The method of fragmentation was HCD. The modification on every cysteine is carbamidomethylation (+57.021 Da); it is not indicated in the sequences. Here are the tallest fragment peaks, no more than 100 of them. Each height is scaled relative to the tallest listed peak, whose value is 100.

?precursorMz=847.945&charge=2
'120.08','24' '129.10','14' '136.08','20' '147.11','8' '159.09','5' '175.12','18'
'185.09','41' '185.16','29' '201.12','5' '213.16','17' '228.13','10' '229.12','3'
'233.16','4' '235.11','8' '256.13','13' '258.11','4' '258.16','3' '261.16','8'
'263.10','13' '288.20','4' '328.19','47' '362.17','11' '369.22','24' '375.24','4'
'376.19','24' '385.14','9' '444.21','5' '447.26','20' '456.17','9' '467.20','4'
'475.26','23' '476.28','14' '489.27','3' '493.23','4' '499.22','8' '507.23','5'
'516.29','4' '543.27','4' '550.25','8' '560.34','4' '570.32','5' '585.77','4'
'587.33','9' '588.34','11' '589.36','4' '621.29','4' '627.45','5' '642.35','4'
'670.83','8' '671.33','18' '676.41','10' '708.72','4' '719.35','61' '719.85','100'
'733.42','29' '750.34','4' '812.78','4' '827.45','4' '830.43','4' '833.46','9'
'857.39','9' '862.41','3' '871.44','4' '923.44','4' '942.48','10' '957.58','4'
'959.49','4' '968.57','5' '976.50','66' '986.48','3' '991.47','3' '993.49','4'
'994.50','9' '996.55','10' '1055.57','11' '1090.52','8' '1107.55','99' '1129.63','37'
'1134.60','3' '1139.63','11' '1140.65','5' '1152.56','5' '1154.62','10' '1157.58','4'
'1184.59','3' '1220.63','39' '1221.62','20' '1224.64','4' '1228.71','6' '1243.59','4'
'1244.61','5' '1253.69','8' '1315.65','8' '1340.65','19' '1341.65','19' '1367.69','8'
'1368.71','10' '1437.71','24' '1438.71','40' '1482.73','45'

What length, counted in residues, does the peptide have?
Number of residues: 15.

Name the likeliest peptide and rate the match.
IVDFLMENGSITSIR, high, 99%

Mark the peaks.
m/z 120.08: immonium F
m/z 175.12: y1
m/z 185.16: a2
m/z 213.16: b2
m/z 288.20: y2
m/z 328.19: b3
m/z 362.17: VDF internal
m/z 375.24: y3
m/z 376.19: DFL internal
m/z 447.26: a4
m/z 475.26: b4
m/z 476.28: y4
m/z 507.23: DFLM internal
m/z 560.34: a5
m/z 570.32: b5-H2O
m/z 588.34: b5
m/z 589.36: y5
m/z 733.42: y7
m/z 959.49: y9-NH3
m/z 976.50: y9
m/z 1090.52: y10-NH3
m/z 1107.55: y10
m/z 1220.63: y11
m/z 1367.69: y12
m/z 1368.71: y12 13C
m/z 1482.73: y13

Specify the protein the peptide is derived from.
Translation initiation factor eIF2B subunit gamma (EIF2B3, Q9NR50), residues 211 to 225.

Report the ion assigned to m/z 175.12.
Identity of m/z 175.12: y1 - the last residue (R), charge 1+.

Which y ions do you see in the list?
y1, y2, y3, y4, y5, y7, y9, y10, y11, y12 and y13.

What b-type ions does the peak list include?
b2, b3, b4 and b5.